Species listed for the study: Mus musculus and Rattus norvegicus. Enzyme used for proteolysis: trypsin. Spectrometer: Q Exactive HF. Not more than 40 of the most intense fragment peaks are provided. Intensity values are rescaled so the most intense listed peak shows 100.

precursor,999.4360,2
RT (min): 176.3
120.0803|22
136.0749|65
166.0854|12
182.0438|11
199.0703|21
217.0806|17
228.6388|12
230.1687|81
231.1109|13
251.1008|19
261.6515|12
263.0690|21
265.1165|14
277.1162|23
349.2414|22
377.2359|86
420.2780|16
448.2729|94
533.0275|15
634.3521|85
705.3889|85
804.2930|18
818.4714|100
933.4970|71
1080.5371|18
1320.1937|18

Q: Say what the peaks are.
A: {"166.0854": "y1 +F", "377.2359": "b1 +[TMT6plex]-F", "448.2729": "b2 +A", "634.3521": "b3 +W", "705.3889": "b4 +A", "818.4714": "b5 +I", "933.4970": "b6 +D", "1080.5371": "b7 +M[Oxidation]", "277.1162": "y2-H2O", "349.2414": "a1", "420.2780": "a2", "199.0703": "internal-TD-H2O", "217.0806": "internal-TD", "263.0690": "internal-DM[Oxidation]", "120.0803": "imm. F", "136.0749": "imm. Y", "230.1687": "cleaved tag"}

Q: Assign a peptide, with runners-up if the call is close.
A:
* [TMT6plex]-FAWAIDM[Oxidation]TDEDYEF (99%)